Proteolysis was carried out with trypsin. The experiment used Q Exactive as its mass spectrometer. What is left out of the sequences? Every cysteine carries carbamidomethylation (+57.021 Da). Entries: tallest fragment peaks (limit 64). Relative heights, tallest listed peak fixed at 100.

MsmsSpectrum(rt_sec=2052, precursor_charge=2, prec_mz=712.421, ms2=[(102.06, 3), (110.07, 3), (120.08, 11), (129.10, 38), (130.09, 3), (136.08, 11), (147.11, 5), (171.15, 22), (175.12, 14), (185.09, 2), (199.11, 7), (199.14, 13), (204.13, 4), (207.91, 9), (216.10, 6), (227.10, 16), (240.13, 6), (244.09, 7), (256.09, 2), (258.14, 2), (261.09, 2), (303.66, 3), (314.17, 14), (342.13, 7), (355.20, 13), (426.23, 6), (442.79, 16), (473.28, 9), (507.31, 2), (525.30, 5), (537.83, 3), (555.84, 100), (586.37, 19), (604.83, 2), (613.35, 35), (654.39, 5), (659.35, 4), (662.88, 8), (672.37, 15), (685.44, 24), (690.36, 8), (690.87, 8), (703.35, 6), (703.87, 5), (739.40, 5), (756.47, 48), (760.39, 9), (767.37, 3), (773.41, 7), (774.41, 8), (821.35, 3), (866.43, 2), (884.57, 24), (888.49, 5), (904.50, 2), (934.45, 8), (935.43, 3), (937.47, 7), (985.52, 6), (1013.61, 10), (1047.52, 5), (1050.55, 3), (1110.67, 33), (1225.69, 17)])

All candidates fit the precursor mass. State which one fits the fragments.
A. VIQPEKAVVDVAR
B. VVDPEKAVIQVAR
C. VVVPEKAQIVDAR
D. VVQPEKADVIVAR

B fits best.

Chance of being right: 0.99
Explained peaks:
102.06: imm E
171.15: a(2)
175.12: y(1)
199.11: int(PE-28)
199.14: b(2)
227.10: int(PE)
240.13: int(EK-18)
258.14: int(EK)
314.17: b(3)
342.13: int(DPE)
355.20: int(PEK)
426.23: int(PEKA)
442.79: y(8)^2
473.28: y(4)
507.31: y(9)^2
525.30: int(PEKAV)
555.84: y(10)^2
586.37: y(5)
604.83: y(11)-17^2
613.35: y(11)^2
662.88: y(12)^2
685.44: y(6)
739.40: b(7)
756.47: y(7)
884.57: y(8)
1013.61: y(9)
1110.67: y(10)
1225.69: y(11)
Looks chimeric with: RLAEIAYSVNEKTENIGAR/3 at m/z 712.05, with b(6) 654.39, y(6) 659.35, y(7) 760.39, y(8) 888.49